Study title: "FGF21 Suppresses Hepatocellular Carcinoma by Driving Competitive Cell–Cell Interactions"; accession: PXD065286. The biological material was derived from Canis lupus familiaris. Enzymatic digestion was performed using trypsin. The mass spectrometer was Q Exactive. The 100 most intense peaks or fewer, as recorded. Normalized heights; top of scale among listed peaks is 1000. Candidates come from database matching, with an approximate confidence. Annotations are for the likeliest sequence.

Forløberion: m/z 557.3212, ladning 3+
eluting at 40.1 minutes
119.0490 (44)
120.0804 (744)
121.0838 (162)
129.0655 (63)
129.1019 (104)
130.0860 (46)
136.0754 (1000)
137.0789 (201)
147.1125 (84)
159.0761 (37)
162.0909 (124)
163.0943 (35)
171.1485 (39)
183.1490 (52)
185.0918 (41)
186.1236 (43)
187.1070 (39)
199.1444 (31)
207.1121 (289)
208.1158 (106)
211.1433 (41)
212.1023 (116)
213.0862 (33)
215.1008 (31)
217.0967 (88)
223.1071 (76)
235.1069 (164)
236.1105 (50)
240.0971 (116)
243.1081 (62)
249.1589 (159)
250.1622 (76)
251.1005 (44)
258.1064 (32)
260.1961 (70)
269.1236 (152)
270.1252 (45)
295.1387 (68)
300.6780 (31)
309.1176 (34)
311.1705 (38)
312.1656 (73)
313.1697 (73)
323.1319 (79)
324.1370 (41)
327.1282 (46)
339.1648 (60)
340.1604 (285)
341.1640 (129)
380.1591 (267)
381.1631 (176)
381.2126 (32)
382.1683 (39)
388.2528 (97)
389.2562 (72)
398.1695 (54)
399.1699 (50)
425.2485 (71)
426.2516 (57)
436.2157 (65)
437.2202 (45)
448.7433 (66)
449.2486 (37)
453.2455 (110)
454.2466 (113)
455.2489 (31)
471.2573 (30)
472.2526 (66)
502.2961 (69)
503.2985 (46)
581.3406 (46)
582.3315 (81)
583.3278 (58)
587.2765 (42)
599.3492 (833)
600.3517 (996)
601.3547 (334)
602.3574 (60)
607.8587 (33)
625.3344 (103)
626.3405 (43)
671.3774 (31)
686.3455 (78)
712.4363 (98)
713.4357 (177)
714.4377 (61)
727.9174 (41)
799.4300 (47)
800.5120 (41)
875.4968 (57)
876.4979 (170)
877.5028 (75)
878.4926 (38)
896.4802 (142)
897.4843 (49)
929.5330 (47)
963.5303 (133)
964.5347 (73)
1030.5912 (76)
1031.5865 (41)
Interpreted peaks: y1 +K at 147.1125; y7 at 800.5120; y8 +E at 929.5330; y9 +T at 1030.5912; y11++ +AL at 607.8587; b2 +EQ at 258.1064; y1-H2O at 129.1019; y1-NH3 at 130.0860; y6-NH3 at 712.4363; y11-NH3++ at 599.3492; b2-H2O at 240.0971; b3-H2O at 339.1648; y9 iso1 at 1031.5865
ID: EQVVALTEANQVLKK
Match confidence: 99%
Other candidates: none
Formula: C73H128N20O24
Intensity explained: 14%
Cleavages seen: 6 of 14
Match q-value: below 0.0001
Protein's organism: Canis lupus
Precursor neutral mass: 1668.942 Da
Residues the ladder does not order: E1-Q2, A5-L6, A9-K14
Probable second peptide in the scan: ETNLDSLPLVDTHSK, 3+, precursor 556.95. Ions: y4 at 472.2526; y5 at 587.2765; y6 at 686.3455; y7 at 799.4300; y8 at 896.4802